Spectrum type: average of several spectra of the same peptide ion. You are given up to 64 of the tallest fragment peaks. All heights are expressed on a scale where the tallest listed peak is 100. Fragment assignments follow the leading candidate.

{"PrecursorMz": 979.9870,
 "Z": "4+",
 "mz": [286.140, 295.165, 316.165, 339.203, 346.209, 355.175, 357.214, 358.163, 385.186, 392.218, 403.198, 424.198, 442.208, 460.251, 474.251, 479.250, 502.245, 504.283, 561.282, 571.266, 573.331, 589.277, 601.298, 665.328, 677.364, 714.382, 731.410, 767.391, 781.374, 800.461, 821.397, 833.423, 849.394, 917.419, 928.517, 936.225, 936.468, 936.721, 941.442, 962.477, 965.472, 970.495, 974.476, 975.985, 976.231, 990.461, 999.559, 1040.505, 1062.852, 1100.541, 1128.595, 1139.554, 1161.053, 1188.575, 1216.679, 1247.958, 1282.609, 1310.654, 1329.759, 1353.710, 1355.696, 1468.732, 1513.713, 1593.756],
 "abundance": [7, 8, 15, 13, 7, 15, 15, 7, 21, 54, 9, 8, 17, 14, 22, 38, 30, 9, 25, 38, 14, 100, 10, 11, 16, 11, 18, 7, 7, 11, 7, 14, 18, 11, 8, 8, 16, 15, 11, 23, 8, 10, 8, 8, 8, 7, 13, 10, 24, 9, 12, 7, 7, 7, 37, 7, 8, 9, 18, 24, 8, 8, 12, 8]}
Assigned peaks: y3 +AQK at 346.209; y4 +N at 460.251; y5 +I at 573.331; y7 +NI at 800.461; y8 +Q at 928.517; y9 +A at 999.559; y10 +E at 1128.595; y12 +PQ at 1353.710; y12^2+ at 677.364; y13 +D at 1468.732; y27^2+ at 1593.756; y27^3+ at 1062.852; y28^3+ +L at 1100.541; b3 +DKL at 357.214; b4 +F at 504.283; b6 +NL at 731.410; b19^2+ at 1161.053; b21^2+ +KD at 1282.609; y7-17^2+ at 392.218; b3-18 at 339.203; b5-17 at 601.298; b6-17 at 714.382
Top hit: DKLFNLPFNMNTFHQMWGVKDPQEAQNIINAQK
Probability correct: 90%
PTMs: none | Monoisotopic mass: 3915.9189 Da | Matched intensity: 32% | Bonds covered: 14 of 32 | Protein: UDP-galactopyranose mutase (glf, P37747) | Location: 88-120

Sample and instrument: Sample source (organism): Escherichia coli. Spectra were acquired by HCD fragmentation.